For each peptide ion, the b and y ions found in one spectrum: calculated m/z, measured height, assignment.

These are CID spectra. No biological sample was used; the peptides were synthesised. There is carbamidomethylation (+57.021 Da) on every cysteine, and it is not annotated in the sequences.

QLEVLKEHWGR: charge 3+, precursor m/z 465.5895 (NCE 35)
> mz:175.119 int:4 y1
> mz:232.140 int:4 y2
> mz:242.150 int:8 b2
> mz:278.143 int:9 y4++
> mz:342.664 int:15 y5++
> mz:356.224 int:1 b6++
> mz:371.193 int:6 b3
> mz:406.712 int:19 y6++
> mz:418.220 int:16 y3
> mz:420.745 int:3 b7++
> mz:463.254 int:16 y7++
> mz:470.261 int:2 b4
> mz:512.788 int:38 y8++
> mz:555.279 int:9 y4
> mz:577.309 int:100 y9++
> mz:582.314 int:3 b9++
> mz:583.345 int:3 b5
> mz:610.825 int:5 b10++
> mz:633.851 int:8 y10++
> mz:684.321 int:11 y5
> mz:711.440 int:1 b6
> mz:812.416 int:1 y6
> mz:925.500 int:1 y7
> mz:977.541 int:1 b8

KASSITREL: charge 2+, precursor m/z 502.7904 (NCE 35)
> mz:200.139 int:12 b2
> mz:244.147 int:1 b5++
> mz:261.145 int:1 y2
> mz:287.171 int:4 b3
> mz:372.722 int:5 b7++
> mz:374.203 int:3 b4
> mz:403.224 int:1 y7++
> mz:417.246 int:6 y3
> mz:437.243 int:31 b8++
> mz:487.287 int:8 b5
> mz:518.293 int:29 y4
> mz:588.335 int:2 b6
> mz:631.377 int:16 y5
> mz:718.409 int:23 y6
> mz:744.436 int:4 b7
> mz:805.441 int:98 y7
> mz:873.479 int:1 b8
> mz:876.479 int:100 y8

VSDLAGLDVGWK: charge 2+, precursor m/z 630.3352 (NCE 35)
> mz:187.108 int:1 b2
> mz:302.135 int:13 b3
> mz:333.192 int:4 y2
> mz:359.200 int:1 y6++
> mz:390.214 int:19 y3
> mz:415.219 int:11 b4
> mz:423.229 int:1 y8++
> mz:486.256 int:42 b5
> mz:489.282 int:9 y4
> mz:537.285 int:4 y10++
> mz:543.277 int:5 b6
> mz:580.801 int:2 y11++
> mz:604.309 int:25 y5
> mz:656.361 int:14 b7
> mz:717.393 int:11 y6
> mz:771.388 int:7 b8
> mz:774.414 int:100 y7
> mz:845.452 int:53 y8
> mz:870.457 int:14 b9
> mz:927.478 int:5 b10
> mz:958.536 int:7 y9
> mz:1073.563 int:12 y10
> mz:1113.557 int:12 b11
> mz:1160.595 int:3 y11

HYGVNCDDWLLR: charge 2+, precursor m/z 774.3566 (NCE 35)
> mz:288.203 int:5 y2
> mz:301.130 int:45 b2
> mz:358.151 int:7 b3
> mz:366.150 int:2 b6++
> mz:401.287 int:7 y3
> mz:409.214 int:5 y6++
> mz:457.219 int:16 b4
> mz:481.177 int:5 b8++
> mz:489.229 int:2 y7++
> mz:546.251 int:10 y8++
> mz:571.262 int:5 b5
> mz:574.217 int:4 b9++
> mz:587.366 int:45 y4
> mz:595.785 int:2 y9++
> mz:624.296 int:4 y10++
> mz:687.301 int:2 b11++
> mz:702.393 int:24 y5
> mz:705.827 int:34 y11++
> mz:731.293 int:9 b6
> mz:817.420 int:6 y6
> mz:846.320 int:15 b7
> mz:961.347 int:33 b8
> mz:977.451 int:15 y7
> mz:1091.494 int:40 y8
> mz:1147.426 int:4 b9
> mz:1190.562 int:12 y9
> mz:1247.584 int:100 y10
> mz:1260.510 int:5 b10
> mz:1373.594 int:7 b11
> mz:1410.647 int:18 y11

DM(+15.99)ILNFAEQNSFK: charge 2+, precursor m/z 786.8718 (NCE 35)
> mz:263.070 int:22 b2
> mz:294.181 int:5 y2
> mz:376.154 int:41 b3
> mz:381.213 int:9 y3
> mz:412.201 int:1 y7++
> mz:489.238 int:23 b4
> mz:495.256 int:20 y4
> mz:599.299 int:1 y10++
> mz:603.281 int:12 b5
> mz:623.315 int:24 y5
> mz:655.841 int:14 y11++
> mz:729.358 int:4 y12++
> mz:750.349 int:37 b6
> mz:752.357 int:42 y6
> mz:821.386 int:12 b7
> mz:823.394 int:66 y7
> mz:950.429 int:11 b8
> mz:970.463 int:48 y8
> mz:1078.487 int:11 b9
> mz:1084.506 int:100 y9
> mz:1192.530 int:9 b10
> mz:1197.590 int:43 y10
> mz:1279.562 int:5 b11
> mz:1310.674 int:20 y11
> mz:1426.631 int:5 b12

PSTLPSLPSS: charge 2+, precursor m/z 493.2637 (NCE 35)
> mz:185.092 int:6 b2
> mz:193.082 int:1 y2
> mz:286.140 int:2 b3
> mz:290.135 int:87 y3
> mz:399.224 int:79 b4
> mz:403.219 int:7 y4
> mz:496.277 int:1 b5
> mz:583.309 int:7 b6
> mz:587.304 int:98 y6
> mz:696.393 int:100 b7
> mz:700.388 int:2 y7
> mz:793.445 int:1 b8
> mz:801.435 int:1 y8
> mz:880.477 int:3 b9
> mz:888.467 int:1 y9

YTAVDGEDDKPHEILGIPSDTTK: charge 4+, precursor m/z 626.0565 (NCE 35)
> mz:232.621 int:1 y4++
> mz:248.160 int:1 y2
> mz:265.118 int:6 b2
> mz:276.137 int:1 y5++
> mz:324.664 int:63 y6++
> mz:336.155 int:1 b3
> mz:349.208 int:2 y3
> mz:381.206 int:1 y7++
> mz:409.716 int:1 y8++
> mz:435.224 int:1 b4
> mz:437.570 int:1 y12+++
> mz:443.530 int:1 b12+++
> mz:464.235 int:2 y4
> mz:466.258 int:1 y9++
> mz:486.544 int:1 b13+++
> mz:522.800 int:1 y10++
> mz:524.239 int:6 b14+++
> mz:547.735 int:1 b10++
> mz:550.251 int:2 b5
> mz:551.267 int:10 y5
> mz:580.941 int:15 b16+++
> mz:587.322 int:1 y11++
> mz:596.262 int:1 b11++
> mz:607.272 int:1 b6
> mz:618.635 int:1 b17+++
> mz:632.318 int:1 y17+++
> mz:648.320 int:76 y6
> mz:651.325 int:4 y18+++
> mz:655.851 int:1 y12++
> mz:664.791 int:1 b12++
> mz:689.667 int:3 y19+++
> mz:718.339 int:1 b20+++
> mz:729.313 int:1 b13++
> mz:736.315 int:1 b7
> mz:761.404 int:2 y7
> mz:768.425 int:1 y14++
> mz:780.052 int:14 y22+++
> mz:785.704 int:2 b22+++
> mz:785.855 int:2 b14++
> mz:818.425 int:8 y8
> mz:825.938 int:1 y15++
> mz:842.397 int:3 b15++
> mz:851.342 int:1 b8
> mz:883.452 int:1 y16++
> mz:927.449 int:100 b17++
> mz:931.509 int:3 y9
> mz:966.369 int:1 b9
> mz:976.484 int:1 y18++
> mz:1019.492 int:1 b19++
> mz:1033.997 int:1 y19++
> mz:1044.594 int:1 y10
> mz:1094.464 int:1 b10
> mz:1173.636 int:1 y11
> mz:1191.516 int:1 b11
> mz:1310.695 int:1 y12
> mz:1407.748 int:1 y13
> mz:1457.618 int:1 b13

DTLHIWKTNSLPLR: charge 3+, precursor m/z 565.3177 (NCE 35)
> mz:175.119 int:7 y1
> mz:193.132 int:1 y3++
> mz:217.082 int:3 b2
> mz:234.116 int:1 b4++
> mz:288.203 int:3 y2
> mz:293.190 int:1 y5++
> mz:330.166 int:1 b3
> mz:350.211 int:1 y6++
> mz:385.256 int:60 y3
> mz:400.735 int:5 y7++
> mz:447.745 int:8 b7++
> mz:464.782 int:17 y8++
> mz:467.225 int:38 b4
> mz:498.269 int:43 b8++
> mz:498.340 int:43 y4
> mz:555.291 int:12 b9++
> mz:557.822 int:16 y9++
> mz:580.309 int:29 b5
> mz:585.372 int:35 y5
> mz:598.807 int:2 b10++
> mz:614.364 int:77 y10++
> mz:655.349 int:8 b11++
> mz:682.893 int:100 y11++
> mz:699.415 int:32 y6
> mz:703.875 int:3 b12++
> mz:739.436 int:22 y12++
> mz:760.417 int:5 b13++
> mz:766.388 int:22 b6
> mz:789.959 int:1 y13++
> mz:800.462 int:34 y7
> mz:894.483 int:16 b7
> mz:928.557 int:6 y8
> mz:995.531 int:1 b8
> mz:1109.574 int:1 b9
> mz:1114.637 int:6 y9
> mz:1196.606 int:1 b10
> mz:1227.721 int:1 y10
> mz:1309.690 int:1 b11